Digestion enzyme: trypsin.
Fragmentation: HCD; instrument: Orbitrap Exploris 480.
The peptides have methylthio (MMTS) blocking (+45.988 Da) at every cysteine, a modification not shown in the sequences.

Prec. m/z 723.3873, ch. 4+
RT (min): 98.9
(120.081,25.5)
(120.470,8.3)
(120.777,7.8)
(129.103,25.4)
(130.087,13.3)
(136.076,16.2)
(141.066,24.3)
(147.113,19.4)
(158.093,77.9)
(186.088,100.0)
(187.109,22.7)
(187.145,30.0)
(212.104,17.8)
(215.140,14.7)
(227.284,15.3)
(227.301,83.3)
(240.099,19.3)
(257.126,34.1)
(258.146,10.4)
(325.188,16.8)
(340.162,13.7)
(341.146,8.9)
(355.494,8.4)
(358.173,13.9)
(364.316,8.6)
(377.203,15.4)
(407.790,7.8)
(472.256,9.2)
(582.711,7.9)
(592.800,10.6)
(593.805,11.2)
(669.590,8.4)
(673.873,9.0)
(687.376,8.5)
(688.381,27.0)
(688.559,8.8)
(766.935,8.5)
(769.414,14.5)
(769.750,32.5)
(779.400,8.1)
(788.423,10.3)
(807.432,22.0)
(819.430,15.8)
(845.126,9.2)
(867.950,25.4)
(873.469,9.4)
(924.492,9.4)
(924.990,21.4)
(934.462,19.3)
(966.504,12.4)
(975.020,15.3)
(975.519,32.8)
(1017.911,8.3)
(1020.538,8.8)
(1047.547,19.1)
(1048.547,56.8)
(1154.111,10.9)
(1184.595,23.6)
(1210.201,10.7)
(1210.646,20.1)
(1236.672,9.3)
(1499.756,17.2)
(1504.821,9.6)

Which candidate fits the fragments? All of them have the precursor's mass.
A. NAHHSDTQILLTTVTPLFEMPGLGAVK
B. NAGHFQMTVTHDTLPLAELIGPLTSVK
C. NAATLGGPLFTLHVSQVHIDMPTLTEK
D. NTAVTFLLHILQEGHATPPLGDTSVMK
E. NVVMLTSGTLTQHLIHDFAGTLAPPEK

Option C: NAATLGGPLFTLHVSQVHIDMPTLTEK. How many b and y ions does each candidate match? 3 for A, 2 for B, 20 for C, 3 for D and 3 for E.

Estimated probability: 99%
Ion assignments: 186.088: b2 | 158.093: a2 | 1048.547: y18²⁺ | 257.126: b3 | 975.519: y17²⁺ M+1 | 769.750: y20³⁺ M+1 | 187.145: internal TL-CO | 688.381: y6 | 120.081: Imm-F | 867.950: y15²⁺ | 129.103: y1-H2O | 1184.595: y10 | 187.109: internal VS | 807.432: y22³⁺ | 1210.646: y22²⁺ | 147.113: y1 | 934.462: y8 | 240.099: b3-NH3 | 1047.547: y9 | 212.104: internal GGP | 325.188: internal LGGP | 819.430: y7 | 377.203: y3 | 975.020: y17²⁺ | 215.140: internal TL | 769.414: y20³⁺ | 358.173: b4 | 340.162: b4-H2O | 130.087: y1-NH3 | 966.504: y17-NH3²⁺ | 592.800: y10²⁺ | 258.146: y2-H2O | 788.423: y21³⁺ | 924.492: y16²⁺ | 845.126: y23³⁺ | 341.146: b4-NH3